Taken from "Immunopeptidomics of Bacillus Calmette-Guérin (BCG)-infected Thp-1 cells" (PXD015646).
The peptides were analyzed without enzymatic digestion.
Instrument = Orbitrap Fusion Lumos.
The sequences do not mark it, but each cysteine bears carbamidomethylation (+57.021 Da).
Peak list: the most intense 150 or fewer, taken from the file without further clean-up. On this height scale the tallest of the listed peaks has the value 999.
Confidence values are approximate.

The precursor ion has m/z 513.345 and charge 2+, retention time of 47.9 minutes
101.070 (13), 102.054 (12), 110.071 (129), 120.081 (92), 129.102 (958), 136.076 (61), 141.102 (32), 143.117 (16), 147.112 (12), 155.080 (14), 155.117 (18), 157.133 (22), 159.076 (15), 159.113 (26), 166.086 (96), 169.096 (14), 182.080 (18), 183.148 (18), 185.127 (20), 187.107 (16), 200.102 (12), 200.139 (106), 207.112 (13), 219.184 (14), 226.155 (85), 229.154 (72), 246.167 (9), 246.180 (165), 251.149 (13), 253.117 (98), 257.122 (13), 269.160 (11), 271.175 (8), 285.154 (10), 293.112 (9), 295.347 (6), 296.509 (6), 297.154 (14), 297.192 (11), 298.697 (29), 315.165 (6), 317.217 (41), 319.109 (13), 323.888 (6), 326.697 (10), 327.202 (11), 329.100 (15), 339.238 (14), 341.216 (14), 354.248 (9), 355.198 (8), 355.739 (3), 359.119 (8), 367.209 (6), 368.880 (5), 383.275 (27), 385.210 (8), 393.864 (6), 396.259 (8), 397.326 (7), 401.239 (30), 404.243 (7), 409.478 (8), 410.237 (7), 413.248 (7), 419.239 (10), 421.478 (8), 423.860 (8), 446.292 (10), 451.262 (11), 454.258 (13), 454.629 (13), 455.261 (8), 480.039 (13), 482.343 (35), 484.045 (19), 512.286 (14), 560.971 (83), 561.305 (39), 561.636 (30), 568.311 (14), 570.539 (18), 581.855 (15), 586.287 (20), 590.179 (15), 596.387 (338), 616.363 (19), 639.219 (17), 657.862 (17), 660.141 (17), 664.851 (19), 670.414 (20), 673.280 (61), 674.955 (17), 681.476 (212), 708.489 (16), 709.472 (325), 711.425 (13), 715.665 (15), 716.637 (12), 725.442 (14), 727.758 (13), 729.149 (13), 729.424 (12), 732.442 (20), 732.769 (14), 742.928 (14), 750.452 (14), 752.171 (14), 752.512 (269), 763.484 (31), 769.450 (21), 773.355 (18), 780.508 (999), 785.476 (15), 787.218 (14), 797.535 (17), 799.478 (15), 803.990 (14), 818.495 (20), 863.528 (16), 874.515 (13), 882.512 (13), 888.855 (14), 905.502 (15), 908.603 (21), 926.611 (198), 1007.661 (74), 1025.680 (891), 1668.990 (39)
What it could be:
#1 RLIVNIAKV | very strong
Modified residues: none
Calculated mass: 1024.6757 Da
Matched intensity: 50%
Bonds covered: 6 of 8
Order not fixed by the main ion series: R1-I3
Marked peaks:
y2	246.180
y3	317.217
b3	383.275
b4	482.343
b5	596.387
b5^2	298.697
b6	709.472
b7	780.508
b8	908.603
y2-17	229.154
b7-17	763.484
b8-17^2	446.292
a6	681.476
a7	752.512
precursor	1025.680
internal IVN	327.202